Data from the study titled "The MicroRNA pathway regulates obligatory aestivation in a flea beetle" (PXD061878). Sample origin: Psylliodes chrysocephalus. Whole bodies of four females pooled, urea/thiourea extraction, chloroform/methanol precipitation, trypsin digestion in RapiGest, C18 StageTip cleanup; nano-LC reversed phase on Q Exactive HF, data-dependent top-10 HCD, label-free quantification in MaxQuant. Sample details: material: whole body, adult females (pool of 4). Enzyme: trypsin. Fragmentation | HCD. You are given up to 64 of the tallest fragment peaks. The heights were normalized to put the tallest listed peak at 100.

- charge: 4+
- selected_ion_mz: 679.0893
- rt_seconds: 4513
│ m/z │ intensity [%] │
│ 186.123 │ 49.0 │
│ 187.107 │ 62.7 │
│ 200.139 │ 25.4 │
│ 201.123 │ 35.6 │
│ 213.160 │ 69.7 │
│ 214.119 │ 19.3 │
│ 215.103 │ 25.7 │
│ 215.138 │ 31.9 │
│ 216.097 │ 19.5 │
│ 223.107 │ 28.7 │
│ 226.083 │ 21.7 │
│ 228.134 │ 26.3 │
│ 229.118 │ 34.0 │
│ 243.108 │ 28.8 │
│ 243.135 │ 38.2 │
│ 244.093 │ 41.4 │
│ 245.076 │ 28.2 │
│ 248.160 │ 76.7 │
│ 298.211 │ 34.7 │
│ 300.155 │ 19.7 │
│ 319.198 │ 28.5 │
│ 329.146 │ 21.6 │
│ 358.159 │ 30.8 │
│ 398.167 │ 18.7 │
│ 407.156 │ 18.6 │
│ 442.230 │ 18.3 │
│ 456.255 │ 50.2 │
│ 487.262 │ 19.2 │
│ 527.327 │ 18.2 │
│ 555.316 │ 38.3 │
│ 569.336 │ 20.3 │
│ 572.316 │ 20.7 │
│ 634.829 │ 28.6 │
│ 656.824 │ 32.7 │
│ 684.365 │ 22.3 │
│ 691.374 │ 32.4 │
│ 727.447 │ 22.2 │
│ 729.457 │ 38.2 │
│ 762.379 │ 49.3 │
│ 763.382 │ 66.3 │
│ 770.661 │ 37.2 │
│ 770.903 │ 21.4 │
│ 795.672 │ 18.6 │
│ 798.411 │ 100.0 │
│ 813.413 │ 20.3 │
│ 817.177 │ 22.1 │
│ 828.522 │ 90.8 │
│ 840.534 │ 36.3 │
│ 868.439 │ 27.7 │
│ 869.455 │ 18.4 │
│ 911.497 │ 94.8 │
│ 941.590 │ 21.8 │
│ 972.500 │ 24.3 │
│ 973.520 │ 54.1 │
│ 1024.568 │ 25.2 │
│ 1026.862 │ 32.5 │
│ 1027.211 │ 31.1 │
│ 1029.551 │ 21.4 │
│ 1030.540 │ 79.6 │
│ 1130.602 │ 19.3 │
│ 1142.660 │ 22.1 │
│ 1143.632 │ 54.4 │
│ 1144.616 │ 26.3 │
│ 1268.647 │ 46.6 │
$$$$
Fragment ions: 248.160 (y2 +TK); 319.198 (y3 +A); 456.255 (y4 +H); 569.336 (y5 +I); 684.365 (y6 +D); 798.411 (y7 +N); 911.497 (y8 +L); 1024.568 (y9 +L); 1268.647 (y11 +DE); 634.829 (y11++); 691.374 (y12++ +I); 298.211 (b3 +ALL); 555.316 (b6 +EGA); 868.439 (y15-NH3++); 300.155 (internal-LEG); 358.159 (internal-EID); 407.156 (internal-YDQ)
Possible peptides:
#1 ALLEGAYDQQNEIDELLNDIHATK (confidence 99%)
Chemical formula: C117H185N31O43
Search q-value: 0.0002
Source protein: Laminin subunit gamma-1 (PSYICH_LOCUS1094, A0A9P0G280)
Protein positions: 1325-1348
Taxon: Psylliodes chrysocephalus
Observed mass: 2712.328 Da
Residues whose order the peaks leave open: A1-L3, E4-A6, Y7-E12, D14-E15, T23-K24